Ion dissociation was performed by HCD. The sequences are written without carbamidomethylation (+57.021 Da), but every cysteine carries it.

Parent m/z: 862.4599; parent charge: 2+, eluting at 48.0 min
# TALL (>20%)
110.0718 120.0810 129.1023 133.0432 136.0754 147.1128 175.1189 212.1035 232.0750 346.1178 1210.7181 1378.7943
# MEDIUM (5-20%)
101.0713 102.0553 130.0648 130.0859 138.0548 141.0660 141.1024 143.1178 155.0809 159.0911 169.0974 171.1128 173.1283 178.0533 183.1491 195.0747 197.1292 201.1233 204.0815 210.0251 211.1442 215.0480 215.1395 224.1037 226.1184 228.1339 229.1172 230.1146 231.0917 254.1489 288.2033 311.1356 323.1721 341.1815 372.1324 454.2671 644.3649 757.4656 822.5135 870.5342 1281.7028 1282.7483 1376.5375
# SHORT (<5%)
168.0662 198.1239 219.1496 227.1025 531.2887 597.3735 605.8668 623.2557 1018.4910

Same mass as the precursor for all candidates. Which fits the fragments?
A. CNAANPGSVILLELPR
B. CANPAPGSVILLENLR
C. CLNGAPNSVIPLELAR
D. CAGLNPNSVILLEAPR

B, CANPAPGSVILLENLR. Matches (b and y ions) = 4 for A, 11 for B, 1 for C and 2 for D.

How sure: high
Peak assignments: immonium E (102.0553), a1 (133.0432), int(PA-CO) (141.1024), int(PG) (155.0809), int(PA) (169.0974), y1 (175.1189), a2 (204.0815), int(NP) (212.1035), int(APG) (226.1184), int(NL) (228.1339), b2 (232.0750), y2 (288.2033), int(PAPG) (323.1721), int(PGSV) (341.1815), b3 (346.1178), int(PGSVI) (454.2671), y4 (531.2887), y11(2+) (605.8668), y5 (644.3649), y6 (757.4656), y7 (870.5342), y11 (1210.7181), y13 (1378.7943)